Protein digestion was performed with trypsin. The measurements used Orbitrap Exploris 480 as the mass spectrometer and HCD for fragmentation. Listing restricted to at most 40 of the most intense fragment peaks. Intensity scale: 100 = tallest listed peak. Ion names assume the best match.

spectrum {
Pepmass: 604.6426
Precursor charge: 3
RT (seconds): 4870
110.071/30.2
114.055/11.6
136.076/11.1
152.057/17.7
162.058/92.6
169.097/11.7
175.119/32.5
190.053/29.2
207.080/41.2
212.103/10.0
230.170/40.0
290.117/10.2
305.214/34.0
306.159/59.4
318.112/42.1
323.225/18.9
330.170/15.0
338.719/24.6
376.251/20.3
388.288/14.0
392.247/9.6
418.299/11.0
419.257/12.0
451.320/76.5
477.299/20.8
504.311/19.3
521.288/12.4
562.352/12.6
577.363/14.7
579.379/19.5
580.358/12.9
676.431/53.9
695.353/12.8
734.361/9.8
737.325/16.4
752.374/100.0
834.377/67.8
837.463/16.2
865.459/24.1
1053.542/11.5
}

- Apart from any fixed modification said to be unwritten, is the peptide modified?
  Yes, the peptide carries a TMTpro tag on the N-terminus.

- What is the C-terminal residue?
  The residue is arginine (R).

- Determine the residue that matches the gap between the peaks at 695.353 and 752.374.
  A residue mass of 57.021, that of glycine (G), matches the observed gap of 57.021.

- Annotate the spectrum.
  175.119	y1
305.214	intact tag
306.159	y2
392.247	b1
521.288	b2
695.353	b4
734.361	b5-H2O
737.325	y6
752.374	b5
834.377	y7
837.463	a6
865.459	b6

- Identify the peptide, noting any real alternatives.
  #1 [+304.2071]-SESSGILPNTTDMR (prob. 99%)

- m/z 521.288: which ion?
  Ion: b2. m/z: 521.288. Corresponds to the first 2 residues (SE), charge 1+.